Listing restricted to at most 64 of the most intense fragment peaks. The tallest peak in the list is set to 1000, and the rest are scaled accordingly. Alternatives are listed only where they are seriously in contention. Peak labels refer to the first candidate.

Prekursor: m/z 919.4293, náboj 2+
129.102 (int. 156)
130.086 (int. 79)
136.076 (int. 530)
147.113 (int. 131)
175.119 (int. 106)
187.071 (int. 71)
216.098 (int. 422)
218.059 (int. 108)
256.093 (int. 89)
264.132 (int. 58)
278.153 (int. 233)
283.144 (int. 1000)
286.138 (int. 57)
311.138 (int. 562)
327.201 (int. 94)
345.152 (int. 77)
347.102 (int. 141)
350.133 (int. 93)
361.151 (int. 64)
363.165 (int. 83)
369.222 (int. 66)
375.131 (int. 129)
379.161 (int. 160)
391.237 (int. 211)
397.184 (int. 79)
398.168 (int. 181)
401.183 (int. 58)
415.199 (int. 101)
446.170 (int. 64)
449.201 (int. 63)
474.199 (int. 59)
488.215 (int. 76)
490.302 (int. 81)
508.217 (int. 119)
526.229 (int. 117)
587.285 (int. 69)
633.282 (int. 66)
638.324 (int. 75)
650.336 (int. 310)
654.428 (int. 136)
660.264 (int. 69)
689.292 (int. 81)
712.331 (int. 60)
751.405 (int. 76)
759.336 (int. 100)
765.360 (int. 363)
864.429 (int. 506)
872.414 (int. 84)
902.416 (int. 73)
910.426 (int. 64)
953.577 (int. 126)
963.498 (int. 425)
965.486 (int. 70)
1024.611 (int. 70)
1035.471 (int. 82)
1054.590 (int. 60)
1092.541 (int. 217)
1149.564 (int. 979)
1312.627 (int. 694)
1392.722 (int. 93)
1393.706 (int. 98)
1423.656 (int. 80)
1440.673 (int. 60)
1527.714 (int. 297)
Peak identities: y1 +K 147.113 | y2 +M 278.153 | y3 +I 391.237 | y4 +V 490.302 | y5 +C(+57.02) 650.336 | y6 +D 765.360 | y7 +V 864.429 | y8 +V 963.498 | y9 +E 1092.541 | y10 +G 1149.564 | y11 +Y 1312.627 | y12 +Q 1440.673 | y13 +S 1527.714 | b2 +YF 311.138 | b3 +S 398.168 | b4 +Q 526.229 | b5 +Y 689.292 | y1-H2O 129.102 | y1-NH3 130.086 | y12-NH3 1423.656 | y12-NH3++ 712.331 | b4-H2O 508.217 | a2 283.144 | precursor-H2O++ 910.426 | int(GE) 187.071 | int(SQ) 216.098 | int(GEV) 286.138 | int(FSQ-H2O) 345.152 | int(YGE) 350.133 | int(SQY-H2O) 361.151 | int(FSQ) 363.165 | int(VDC(+57.02)) 375.131 | int(SQY) 379.161 | int(YGEV) 449.201 | int(VVDC(+57.02)) 474.199 | int(DC(+57.02)VI) 488.215 | immonium Y 136.076
Peptide: YFSQYGEVVDC(+57.02)VIMK
Match confidence: almost certain, 99%
PTMs: carbamidomethylation on C11 | Formula: C83H124N18O25S2 | Error: +0.8 ppm | Explained intensity: 79% | Cleavages seen: 13 of 14 | Protein: DAZ-associated protein 1 (DAZAP1, Q96EP5) | Residues: 29-43 | Species: Homo sapiens | Precursor neutral mass: 1836.844 Da

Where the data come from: Organism of origin: Homo sapiens. The sample: run type: fraction series; strain: Hep3B; material: cells; health: hepatocellular carcinoma; method: Q Exactive, data-dependent LC-MS/MS; fraction: fraction 9. Which fragmentation method? HCD.